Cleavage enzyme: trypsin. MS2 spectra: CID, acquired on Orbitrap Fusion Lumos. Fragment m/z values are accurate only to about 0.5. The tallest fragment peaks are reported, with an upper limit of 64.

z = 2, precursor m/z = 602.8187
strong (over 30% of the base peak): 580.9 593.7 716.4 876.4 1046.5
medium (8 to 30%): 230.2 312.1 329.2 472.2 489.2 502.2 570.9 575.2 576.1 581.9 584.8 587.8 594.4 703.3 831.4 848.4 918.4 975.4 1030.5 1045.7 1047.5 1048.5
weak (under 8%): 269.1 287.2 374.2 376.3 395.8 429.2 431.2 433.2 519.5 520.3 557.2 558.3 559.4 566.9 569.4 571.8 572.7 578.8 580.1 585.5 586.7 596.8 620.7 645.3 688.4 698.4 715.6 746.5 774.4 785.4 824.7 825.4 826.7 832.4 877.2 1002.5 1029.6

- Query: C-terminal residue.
  Arginine [R].

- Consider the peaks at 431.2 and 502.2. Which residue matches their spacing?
  Spacing 71.0 -> alanine (A), residue mass 71.0.

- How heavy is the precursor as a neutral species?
  Computed: 1203.623 Da. Method: (m/z − 1.00728) × 2.

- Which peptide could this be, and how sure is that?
  [TMT6plex]-GSGATIC[Carbamidomethyl]PGR
Confidence: 0.99

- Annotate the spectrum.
  b1 (287.2) | y3-17 (312.1) | y3 (329.2) | b2 (374.2) | b3 (431.2) | y4-17 (472.2) | y4 (489.2) | b4 (502.2) | prec-18^2 (593.7) | a6 (688.4) | b6-18 (698.4) | y6 (703.3) | b6 (716.4) | y7 (774.4) | y8 (831.4) | y8+i (832.4) | a7 (848.4) | b7 (876.4) | y9 (918.4) | a9 (1002.5) | b9 (1030.5)

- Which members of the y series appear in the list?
  y3, y4, y6, y7, y8 and y9.

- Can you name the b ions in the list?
  b1, b2, b3, b4, b6, b7 and b9.

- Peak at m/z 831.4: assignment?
  The peak at m/z 831.4 comes from y8, that is, the last 8 residues (GATICPGR), charge 1+.